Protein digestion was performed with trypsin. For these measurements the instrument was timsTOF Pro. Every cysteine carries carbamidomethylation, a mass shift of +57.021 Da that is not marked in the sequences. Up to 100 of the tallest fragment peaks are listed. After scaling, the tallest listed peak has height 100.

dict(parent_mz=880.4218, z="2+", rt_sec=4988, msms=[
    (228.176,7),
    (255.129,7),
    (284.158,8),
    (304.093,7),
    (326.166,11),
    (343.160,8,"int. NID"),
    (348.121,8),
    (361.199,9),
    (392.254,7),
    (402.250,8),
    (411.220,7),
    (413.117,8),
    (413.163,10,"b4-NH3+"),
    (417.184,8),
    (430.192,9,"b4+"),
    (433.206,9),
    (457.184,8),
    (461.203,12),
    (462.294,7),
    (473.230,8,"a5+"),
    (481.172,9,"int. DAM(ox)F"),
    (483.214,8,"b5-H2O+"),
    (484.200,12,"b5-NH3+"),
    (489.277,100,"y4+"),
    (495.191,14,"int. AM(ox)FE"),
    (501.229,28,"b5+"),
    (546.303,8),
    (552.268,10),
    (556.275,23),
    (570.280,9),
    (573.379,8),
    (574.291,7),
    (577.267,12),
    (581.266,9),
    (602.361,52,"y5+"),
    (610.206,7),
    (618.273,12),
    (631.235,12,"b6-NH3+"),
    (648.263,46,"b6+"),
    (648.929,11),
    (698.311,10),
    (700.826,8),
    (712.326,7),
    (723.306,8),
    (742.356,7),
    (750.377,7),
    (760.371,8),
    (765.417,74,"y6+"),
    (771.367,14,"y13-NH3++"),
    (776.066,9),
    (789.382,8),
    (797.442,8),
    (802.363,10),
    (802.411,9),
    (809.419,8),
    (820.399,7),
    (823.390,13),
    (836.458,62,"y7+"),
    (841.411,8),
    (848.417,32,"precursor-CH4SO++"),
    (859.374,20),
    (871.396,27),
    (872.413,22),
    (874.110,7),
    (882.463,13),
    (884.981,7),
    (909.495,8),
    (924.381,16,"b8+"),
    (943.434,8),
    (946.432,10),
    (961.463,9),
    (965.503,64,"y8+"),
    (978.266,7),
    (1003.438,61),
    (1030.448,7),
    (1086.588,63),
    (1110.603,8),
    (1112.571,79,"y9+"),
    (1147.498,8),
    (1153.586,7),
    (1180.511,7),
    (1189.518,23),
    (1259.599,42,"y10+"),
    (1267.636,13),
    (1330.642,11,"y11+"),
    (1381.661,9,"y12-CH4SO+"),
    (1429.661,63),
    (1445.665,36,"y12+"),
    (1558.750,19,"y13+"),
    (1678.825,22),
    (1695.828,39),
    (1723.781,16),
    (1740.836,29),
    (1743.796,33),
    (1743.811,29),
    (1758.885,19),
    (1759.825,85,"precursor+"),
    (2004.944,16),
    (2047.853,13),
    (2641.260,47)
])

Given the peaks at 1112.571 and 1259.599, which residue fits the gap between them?
Observed 147.028, residue mass 147.035, matched to methionine (M) with oxidation.

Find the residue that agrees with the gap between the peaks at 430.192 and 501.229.
Gap 71.037: alanine (A), residue mass 71.037.

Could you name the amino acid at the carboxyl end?
Arginine [R].

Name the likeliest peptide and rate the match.
SNIDAM(ox)FEAYISNLR
Estimated confidence: high

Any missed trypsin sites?
It has none.

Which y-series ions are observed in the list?
y4, y5, y6, y7, y8, y9, y10, y11, y12 and y13.

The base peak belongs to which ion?
m/z 489.277 is assigned as y4+, that is, the last 4 residues (SNLR), charge 1+.